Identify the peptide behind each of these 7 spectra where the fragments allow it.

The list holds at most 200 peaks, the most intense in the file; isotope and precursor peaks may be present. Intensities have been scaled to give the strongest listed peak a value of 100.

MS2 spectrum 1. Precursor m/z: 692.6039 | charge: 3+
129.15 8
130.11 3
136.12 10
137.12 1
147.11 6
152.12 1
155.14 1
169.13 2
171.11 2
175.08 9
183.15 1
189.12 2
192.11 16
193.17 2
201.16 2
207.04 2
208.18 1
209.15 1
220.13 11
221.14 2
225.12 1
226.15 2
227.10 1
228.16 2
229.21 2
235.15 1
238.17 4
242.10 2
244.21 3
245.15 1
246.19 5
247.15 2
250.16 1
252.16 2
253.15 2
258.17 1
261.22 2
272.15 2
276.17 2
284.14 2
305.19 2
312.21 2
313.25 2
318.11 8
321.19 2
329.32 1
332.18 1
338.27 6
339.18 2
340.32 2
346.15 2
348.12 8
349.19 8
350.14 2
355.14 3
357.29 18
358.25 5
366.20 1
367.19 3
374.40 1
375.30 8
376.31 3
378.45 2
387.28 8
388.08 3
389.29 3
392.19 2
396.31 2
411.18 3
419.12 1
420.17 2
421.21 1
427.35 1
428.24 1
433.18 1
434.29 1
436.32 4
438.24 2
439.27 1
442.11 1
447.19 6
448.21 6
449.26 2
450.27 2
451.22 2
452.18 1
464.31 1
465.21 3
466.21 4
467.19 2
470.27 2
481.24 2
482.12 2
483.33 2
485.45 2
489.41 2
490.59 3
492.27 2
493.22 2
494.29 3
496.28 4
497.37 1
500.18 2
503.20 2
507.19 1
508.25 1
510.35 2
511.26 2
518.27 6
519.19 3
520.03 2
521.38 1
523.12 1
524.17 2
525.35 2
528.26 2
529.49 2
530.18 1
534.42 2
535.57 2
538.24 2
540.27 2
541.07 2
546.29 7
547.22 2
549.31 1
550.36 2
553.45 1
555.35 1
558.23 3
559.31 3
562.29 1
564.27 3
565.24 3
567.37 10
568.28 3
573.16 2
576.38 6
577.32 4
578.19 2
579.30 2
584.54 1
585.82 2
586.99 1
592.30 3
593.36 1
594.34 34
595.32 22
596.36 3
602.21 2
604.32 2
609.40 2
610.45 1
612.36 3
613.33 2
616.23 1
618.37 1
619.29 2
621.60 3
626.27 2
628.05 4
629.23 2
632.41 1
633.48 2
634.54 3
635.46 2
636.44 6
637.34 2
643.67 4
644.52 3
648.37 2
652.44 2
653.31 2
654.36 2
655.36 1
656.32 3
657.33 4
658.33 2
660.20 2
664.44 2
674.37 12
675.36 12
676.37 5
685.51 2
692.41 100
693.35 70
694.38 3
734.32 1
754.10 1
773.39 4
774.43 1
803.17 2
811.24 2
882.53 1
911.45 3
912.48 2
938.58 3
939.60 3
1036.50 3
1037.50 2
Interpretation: STANHDSES[+79.9663]PVHS[+79.9663]PSAHR
Certainty: favoured, 70%
Next best: STANHDS[+79.9663]ESPVHS[+79.9663]PSAHR, outside chance, 25%
The peaks do not settle the modification site.
Species: Mus musculus
Ions assigned (best match): 175.08 y1, 189.12 b2, 192.11 y3++, 312.21 y2, 357.29 b7++, 436.32 y7++, 470.27 y4, 494.29 b5-NH3, 496.28 b9-H2O++, 511.26 b5, 567.37 y5, 568.28 y5 13C, 594.34 b11-H2O++, 626.27 b6, 636.44 y6-H3PO4, 637.34 y6-H3PO4 13C, 773.39 y7-H3PO4, 774.43 y7-H3PO4 13C, 911.45 b9-H3PO4, 912.48 b9-H3PO4 13C

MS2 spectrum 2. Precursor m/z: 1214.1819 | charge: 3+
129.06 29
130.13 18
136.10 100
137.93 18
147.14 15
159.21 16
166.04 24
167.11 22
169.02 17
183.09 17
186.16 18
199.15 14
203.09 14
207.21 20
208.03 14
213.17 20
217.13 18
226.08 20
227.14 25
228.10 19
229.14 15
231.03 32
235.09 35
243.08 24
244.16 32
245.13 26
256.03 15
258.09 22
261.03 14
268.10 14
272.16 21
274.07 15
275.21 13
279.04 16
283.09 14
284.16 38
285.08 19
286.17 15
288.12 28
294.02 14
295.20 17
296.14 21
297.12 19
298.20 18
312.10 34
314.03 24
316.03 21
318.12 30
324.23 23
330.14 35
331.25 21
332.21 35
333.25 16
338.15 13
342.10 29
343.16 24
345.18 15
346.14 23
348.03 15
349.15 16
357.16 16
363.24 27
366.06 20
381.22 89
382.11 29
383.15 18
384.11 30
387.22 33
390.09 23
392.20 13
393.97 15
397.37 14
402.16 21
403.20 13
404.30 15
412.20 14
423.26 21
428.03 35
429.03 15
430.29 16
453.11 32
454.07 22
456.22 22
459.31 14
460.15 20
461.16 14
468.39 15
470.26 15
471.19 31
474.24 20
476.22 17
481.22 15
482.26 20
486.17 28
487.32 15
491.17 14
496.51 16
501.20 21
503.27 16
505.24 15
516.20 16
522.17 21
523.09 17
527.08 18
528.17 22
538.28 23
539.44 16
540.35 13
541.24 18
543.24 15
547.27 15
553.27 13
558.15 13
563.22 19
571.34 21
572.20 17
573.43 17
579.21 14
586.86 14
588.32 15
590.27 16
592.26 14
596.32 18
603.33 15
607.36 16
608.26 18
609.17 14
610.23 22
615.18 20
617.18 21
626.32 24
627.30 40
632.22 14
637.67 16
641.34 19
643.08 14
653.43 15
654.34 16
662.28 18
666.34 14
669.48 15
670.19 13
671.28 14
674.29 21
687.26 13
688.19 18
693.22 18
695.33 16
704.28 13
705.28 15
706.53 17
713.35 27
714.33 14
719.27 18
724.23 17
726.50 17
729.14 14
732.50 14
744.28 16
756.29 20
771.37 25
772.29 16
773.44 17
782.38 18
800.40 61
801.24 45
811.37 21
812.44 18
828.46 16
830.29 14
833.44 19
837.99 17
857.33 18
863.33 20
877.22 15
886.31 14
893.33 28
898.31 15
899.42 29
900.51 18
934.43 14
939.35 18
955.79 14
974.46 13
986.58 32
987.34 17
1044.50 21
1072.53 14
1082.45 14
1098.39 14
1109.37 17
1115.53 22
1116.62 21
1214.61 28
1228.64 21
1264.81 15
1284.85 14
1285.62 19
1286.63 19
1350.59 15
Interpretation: no reliable match

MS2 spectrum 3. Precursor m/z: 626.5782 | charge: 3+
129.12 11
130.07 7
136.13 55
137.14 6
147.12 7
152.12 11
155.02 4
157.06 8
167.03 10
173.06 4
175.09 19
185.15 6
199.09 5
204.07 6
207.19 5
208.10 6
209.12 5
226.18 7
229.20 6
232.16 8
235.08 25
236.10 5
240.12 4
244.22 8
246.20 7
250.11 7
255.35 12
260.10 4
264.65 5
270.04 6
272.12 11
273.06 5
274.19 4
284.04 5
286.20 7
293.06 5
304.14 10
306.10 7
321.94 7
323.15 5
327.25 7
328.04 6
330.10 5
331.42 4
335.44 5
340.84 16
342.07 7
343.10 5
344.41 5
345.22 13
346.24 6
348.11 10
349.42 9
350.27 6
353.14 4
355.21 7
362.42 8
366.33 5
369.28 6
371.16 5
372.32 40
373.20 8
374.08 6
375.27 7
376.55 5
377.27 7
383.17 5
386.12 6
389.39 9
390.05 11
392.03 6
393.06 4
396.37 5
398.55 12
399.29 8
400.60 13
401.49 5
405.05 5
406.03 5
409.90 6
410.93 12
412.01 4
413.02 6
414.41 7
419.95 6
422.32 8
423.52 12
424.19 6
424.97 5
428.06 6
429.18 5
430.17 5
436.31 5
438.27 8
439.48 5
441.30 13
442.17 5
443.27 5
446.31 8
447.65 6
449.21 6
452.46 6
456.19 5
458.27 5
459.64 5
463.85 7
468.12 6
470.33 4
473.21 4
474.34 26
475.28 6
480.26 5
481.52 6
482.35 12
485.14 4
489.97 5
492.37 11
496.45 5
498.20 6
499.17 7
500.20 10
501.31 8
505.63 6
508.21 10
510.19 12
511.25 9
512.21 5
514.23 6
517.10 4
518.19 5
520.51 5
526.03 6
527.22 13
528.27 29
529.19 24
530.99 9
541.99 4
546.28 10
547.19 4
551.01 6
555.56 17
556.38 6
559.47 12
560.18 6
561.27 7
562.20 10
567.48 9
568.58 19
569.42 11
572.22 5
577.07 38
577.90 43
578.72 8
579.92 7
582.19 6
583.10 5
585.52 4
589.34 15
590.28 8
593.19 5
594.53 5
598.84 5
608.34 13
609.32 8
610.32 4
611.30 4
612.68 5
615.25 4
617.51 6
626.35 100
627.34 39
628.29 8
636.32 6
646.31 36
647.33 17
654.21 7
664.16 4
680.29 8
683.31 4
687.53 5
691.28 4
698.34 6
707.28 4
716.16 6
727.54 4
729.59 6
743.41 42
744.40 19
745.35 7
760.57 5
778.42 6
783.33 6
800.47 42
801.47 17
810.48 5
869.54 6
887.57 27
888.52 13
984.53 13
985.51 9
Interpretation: HPSHST[+79.9663]S[+79.9663]PSGPGDEVAR
Certainty: uncertain, 60%
Next best: HPS[+79.9663]HSTS[+79.9663]PSGPGDEVAR, outside chance, 15%; HPSHS[+79.9663]TS[+79.9663]PSGPGDEVAR, outside chance, 15%
The peaks do not settle the modification site.
Species: Mus musculus
Ions assigned (best match): 173.06 y3++, 175.09 y1, 207.19 a2, 235.08 b2, 246.20 y2, 345.22 y3, 372.32 y7++, 474.34 y4, 475.28 y4 13C, 528.27 b5-H2O, 546.28 b5, 547.19 b5 13C, 589.34 y5, 590.28 y5 13C, 646.31 y6, 647.33 y6 13C, 743.41 y7, 744.40 y7 13C, 800.47 y8, 801.47 y8 13C, 887.57 y9, 888.52 y9 13C, 984.53 y10, 985.51 y10 13C

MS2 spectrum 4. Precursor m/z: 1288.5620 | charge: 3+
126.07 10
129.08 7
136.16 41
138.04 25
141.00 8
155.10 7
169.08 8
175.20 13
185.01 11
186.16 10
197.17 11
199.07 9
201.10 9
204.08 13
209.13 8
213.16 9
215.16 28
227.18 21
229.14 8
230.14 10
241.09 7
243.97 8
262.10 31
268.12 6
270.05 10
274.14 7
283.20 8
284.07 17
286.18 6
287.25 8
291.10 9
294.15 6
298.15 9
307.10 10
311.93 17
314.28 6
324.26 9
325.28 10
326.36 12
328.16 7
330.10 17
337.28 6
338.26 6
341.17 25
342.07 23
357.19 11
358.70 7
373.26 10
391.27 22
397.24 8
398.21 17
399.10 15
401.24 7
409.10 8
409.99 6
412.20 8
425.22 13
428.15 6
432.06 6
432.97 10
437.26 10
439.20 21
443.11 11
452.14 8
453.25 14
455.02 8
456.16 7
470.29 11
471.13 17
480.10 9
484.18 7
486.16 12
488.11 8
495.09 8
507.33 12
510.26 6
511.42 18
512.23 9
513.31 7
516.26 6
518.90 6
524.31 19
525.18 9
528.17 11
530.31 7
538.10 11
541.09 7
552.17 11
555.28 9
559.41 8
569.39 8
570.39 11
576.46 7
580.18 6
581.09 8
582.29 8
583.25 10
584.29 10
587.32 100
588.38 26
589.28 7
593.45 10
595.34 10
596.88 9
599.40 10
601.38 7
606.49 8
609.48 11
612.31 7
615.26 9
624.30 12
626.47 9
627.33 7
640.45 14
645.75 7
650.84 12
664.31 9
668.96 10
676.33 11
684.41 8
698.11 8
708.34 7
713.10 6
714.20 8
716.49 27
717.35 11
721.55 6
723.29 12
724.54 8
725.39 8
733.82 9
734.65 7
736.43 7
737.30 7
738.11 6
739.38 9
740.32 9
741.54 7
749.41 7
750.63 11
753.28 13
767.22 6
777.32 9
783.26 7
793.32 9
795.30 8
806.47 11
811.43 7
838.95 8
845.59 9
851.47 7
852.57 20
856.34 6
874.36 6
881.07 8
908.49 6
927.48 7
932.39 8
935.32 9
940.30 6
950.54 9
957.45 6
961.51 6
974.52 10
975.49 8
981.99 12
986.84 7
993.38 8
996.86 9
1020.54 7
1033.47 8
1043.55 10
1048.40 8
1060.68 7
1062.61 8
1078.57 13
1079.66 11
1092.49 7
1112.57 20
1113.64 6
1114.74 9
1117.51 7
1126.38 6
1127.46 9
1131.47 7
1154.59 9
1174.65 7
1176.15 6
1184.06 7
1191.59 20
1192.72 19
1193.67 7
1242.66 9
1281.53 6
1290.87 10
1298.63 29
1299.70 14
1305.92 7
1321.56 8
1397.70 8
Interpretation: VPELLGPEDQLVLGPDQPEDEVGES[+79.9663]S[+79.9663]EEEPVESR
Certainty: secure, 99%
Next best: n/a
Chemical formula: C157H249N39O70P2
Species: Mus musculus
Ions assigned: 169.08 a2, 175.20 y1, 197.17 b2, 262.10 y2, 298.15 a3, 391.27 y3, 439.20 b4, 587.32 y5, 588.38 y5 13C, 716.49 y6, 717.35 y6 13C, 950.54 b9, 974.52 y8, 975.49 y8 13C, 1043.55 y9-H3PO4, 1078.57 b10, 1079.66 b10 13C, 1191.59 b11, 1192.72 b11 13C

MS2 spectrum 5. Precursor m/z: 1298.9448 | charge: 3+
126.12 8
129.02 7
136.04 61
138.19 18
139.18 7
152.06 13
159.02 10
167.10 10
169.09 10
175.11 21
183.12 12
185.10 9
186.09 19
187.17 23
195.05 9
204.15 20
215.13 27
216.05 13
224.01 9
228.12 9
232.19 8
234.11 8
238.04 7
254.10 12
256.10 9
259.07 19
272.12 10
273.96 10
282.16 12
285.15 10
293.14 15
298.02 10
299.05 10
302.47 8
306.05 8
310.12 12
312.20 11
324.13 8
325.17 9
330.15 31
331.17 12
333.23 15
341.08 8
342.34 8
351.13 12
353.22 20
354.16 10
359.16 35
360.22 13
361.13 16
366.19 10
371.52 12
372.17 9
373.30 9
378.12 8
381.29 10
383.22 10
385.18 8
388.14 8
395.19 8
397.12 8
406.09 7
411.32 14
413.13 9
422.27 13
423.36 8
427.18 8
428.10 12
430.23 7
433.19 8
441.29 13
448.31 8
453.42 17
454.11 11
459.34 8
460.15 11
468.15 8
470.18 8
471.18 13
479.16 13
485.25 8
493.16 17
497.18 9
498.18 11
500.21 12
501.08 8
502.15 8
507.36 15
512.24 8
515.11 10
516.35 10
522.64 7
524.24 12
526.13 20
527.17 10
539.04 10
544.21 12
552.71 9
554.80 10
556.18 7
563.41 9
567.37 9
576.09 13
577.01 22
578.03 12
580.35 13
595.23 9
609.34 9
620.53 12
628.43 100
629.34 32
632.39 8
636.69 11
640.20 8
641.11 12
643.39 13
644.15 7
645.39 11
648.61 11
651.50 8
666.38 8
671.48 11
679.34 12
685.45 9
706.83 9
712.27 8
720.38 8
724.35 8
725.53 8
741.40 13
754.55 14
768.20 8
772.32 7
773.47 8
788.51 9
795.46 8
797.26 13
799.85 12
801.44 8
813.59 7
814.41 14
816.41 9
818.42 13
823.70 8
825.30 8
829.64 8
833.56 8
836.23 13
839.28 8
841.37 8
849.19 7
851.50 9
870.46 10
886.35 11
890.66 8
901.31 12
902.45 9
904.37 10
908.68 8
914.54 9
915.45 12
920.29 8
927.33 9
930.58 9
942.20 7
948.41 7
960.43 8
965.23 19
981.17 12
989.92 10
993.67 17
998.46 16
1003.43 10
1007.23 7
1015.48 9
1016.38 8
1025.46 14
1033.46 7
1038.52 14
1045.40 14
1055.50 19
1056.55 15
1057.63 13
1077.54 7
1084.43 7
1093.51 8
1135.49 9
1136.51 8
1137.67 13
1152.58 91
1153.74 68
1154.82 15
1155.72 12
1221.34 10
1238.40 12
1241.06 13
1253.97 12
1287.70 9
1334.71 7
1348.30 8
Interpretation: none found

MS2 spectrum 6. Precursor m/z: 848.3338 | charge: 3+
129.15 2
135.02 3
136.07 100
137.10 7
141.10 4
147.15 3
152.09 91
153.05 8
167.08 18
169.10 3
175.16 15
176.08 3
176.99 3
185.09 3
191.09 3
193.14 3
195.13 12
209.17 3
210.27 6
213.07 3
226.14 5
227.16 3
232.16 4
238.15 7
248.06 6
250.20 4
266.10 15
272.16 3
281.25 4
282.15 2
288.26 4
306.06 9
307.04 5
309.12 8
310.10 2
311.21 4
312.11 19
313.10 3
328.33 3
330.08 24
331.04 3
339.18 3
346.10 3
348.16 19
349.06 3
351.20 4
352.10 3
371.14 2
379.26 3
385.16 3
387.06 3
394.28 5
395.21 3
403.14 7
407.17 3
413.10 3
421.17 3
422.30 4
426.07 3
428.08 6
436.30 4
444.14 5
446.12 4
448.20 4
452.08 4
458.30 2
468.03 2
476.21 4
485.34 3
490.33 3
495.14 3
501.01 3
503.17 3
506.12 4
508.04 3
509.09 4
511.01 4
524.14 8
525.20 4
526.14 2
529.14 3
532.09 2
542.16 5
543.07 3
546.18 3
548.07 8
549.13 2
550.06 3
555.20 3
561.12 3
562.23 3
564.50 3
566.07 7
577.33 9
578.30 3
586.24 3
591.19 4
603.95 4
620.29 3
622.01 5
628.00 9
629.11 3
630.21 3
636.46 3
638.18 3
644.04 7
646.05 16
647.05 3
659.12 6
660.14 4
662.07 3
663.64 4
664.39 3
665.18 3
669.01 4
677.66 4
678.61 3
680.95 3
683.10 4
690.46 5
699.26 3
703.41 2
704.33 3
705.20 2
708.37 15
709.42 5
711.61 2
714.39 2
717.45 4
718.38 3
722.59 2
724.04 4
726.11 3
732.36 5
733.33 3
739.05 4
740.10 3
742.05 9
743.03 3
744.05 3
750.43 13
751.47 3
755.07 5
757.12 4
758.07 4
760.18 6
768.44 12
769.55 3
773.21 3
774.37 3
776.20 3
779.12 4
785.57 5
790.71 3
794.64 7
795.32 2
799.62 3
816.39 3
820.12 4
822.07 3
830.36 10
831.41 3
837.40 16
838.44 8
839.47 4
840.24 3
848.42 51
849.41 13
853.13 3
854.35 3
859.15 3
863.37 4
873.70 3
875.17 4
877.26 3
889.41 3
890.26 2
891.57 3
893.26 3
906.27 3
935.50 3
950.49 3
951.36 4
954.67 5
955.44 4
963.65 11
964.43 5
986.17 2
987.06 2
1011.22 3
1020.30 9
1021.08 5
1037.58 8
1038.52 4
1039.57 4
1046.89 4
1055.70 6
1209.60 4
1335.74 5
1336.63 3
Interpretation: AS[+79.9663]PALGSGHHDGS[+79.9663]GDSLEMSSLDR
Certainty: probable, 90%
Next best: n/a
Chemical formula: C95H153N31O45P2S
Species: Mus musculus
Ions assigned: 141.10 b2-H3PO4, 175.16 y1, 238.15 b3-H3PO4, 407.17 b4, 422.30 b5-H3PO4, 490.33 y4, 577.33 y5, 578.30 y5 13C, 708.37 y6, 709.42 y6 13C, 830.36 a9, 837.40 y7, 838.44 y7 13C, 950.49 y8, 963.65 y19-H3PO4++, 1020.30 y20-H3PO4++, 1037.58 y9, 1038.52 y9 13C, 1209.60 y11

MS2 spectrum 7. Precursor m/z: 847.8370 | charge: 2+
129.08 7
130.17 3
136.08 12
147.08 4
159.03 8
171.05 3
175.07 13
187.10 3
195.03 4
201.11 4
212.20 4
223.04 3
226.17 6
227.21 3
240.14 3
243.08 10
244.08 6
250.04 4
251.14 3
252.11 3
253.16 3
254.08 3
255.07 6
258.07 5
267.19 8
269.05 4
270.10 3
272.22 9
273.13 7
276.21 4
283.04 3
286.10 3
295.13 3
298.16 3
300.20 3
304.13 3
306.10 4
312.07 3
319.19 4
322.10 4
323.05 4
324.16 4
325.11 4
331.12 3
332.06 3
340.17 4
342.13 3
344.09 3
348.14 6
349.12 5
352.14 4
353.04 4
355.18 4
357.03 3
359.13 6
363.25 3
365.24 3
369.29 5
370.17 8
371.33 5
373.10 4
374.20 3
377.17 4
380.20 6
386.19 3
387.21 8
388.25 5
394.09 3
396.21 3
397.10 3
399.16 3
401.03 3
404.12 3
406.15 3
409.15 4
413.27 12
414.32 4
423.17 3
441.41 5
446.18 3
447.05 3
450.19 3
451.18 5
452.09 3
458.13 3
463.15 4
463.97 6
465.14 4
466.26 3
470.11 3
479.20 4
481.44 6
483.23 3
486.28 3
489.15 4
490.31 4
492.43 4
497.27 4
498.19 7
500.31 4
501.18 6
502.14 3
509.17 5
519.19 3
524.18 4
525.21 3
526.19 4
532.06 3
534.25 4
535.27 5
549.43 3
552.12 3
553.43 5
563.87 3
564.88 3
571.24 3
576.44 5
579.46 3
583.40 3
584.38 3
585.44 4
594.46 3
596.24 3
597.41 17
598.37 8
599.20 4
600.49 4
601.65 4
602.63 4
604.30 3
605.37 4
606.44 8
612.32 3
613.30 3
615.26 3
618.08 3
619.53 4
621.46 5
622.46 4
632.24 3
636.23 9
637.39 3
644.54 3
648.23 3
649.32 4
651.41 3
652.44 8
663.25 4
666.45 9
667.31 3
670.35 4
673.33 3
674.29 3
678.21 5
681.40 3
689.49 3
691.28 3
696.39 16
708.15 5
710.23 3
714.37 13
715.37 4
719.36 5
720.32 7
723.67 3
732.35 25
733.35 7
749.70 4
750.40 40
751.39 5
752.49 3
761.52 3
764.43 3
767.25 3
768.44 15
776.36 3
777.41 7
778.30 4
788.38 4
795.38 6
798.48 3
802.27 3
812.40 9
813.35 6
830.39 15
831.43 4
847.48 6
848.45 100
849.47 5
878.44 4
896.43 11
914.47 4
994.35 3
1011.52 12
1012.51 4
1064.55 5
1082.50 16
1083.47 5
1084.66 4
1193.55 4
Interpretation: TGNNQADTES[+79.9663]PSHEK
Certainty: probable, 95%
Next best: n/a
Chemical formula: C63H100N21O32P
Species: Mus musculus
Ions assigned: 147.08 y1, 159.03 b2, 255.07 b3-H2O, 276.21 y2, 369.29 b4-H2O, 370.17 b4-NH3, 387.21 b4, 413.27 y3, 414.32 y3 13C, 483.23 y4-NH3, 497.27 b5-H2O, 498.19 b5-NH3, 500.31 y4, 597.41 y5, 598.37 y5 13C, 666.45 y6-H3PO4, 667.31 y6-H3PO4 13C, 764.43 y6, 795.38 y7-H3PO4, 802.27 b8, 896.43 y8-H3PO4, 994.35 y8, 1011.52 y9-H3PO4, 1012.51 y9-H3PO4 13C, 1082.50 y10-H3PO4, 1083.47 y10-H3PO4 13C

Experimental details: Sample from Mus musculus. Note that the instrument was Orbitrap Fusion Lumos. Fragment masses are of low resolution, good to about 0.5 m/z.